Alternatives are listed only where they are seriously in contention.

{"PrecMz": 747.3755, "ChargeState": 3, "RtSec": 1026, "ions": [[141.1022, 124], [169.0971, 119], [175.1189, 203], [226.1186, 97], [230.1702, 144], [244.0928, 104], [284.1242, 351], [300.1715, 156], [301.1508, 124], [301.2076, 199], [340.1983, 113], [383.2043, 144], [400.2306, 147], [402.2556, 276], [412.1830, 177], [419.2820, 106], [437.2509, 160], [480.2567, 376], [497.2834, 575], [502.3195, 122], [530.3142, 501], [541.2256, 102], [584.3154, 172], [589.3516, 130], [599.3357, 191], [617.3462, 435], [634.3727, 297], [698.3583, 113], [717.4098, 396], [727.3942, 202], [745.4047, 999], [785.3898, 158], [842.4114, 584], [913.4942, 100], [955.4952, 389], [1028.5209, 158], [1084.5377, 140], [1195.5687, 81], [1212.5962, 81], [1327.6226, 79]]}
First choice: [+229.1629]-ATQSQPADQELGSNSPPQR [99%]
Molecular formula: C89[13C]4H151N28[15N]O35; Precursor mass error: +0.7 ppm; Cleavages seen: 16 of 18; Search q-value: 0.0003; Observed mass: 2239.105 Da; Order not shown by the fragments: P6-A7, P17-Q18
Annotation:
141.10 internal PA-CO
169.10 internal PA
175.12 y1+
226.12 internal QP
230.17 tag ion
244.09 internal DQ
284.12 internal PAD
301.21 b1+
383.20 y3-NH3+
400.23 y3+
402.26 b2+
412.18 internal QPAD
480.26 y4-NH3+
497.28 y4+
502.32 a3+
530.31 b3+
541.23 internal PADQE
584.32 y5+
589.35 a4+
599.34 b4-H2O+
617.35 b4+
698.36 y6+
717.41 a5+
727.39 b5-H2O+
745.40 b5+
785.39 y7+
842.41 y8+
913.49 b7+
955.50 y9+
1028.52 b8+
1084.54 y10+
1195.57 y11-NH3+
1212.60 y11+
1327.62 y12+

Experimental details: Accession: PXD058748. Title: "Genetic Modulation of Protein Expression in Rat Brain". organism=Rattus norvegicus. Experimental condition: material: whole brain. The digesting enzyme was trypsin. Spectra were acquired by HCD fragmentation; the instrument was Orbitrap Fusion.